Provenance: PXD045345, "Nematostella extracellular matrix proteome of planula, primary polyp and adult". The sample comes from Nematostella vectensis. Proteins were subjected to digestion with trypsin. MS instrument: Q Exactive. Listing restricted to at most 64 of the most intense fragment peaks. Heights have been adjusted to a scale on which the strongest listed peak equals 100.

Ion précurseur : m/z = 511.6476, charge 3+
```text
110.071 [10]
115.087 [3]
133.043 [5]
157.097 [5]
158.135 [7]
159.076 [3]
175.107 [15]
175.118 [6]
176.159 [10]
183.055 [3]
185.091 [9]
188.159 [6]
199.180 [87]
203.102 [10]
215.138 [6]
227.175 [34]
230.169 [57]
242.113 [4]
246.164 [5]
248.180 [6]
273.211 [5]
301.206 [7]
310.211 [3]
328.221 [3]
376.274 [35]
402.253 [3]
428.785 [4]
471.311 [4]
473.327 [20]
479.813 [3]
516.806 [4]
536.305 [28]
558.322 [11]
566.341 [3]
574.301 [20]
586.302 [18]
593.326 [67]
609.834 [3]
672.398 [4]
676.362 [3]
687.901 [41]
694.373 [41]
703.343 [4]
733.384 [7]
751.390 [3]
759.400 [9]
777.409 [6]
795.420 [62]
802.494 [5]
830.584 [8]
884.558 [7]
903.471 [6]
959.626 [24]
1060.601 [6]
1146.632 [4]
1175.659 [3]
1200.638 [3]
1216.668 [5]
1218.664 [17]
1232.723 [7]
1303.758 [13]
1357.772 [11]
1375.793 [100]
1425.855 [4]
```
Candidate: [+229.1629]-ATGDEK[+229.1629]PK[+229.1629]
ID confidence: 0.99
Modified residues: a TMT 6/10/11-plex tag on the N-terminus, a TMT 6/10/11-plex tag on K6 and a TMT 6/10/11-plex tag on K8 | Calculated monoisotopic mass: 1531.9178 Da | Backbone bonds with an ion: 6 of 7 | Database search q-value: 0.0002 | Precursor neutral mass: 1531.921 Da | Order not shown by the fragments: G3-D4
Fragment assignments: 230.169 cleaved tag; 273.211 a1; 301.206 b1; 376.274 y1; 402.253 b2; 471.311 y4-H2O^2; 473.327 y2; 566.341 y6^2; 574.301 b4; 703.343 b5; 830.584 y3; 959.626 y4; 1060.601 b6; 1232.723 y7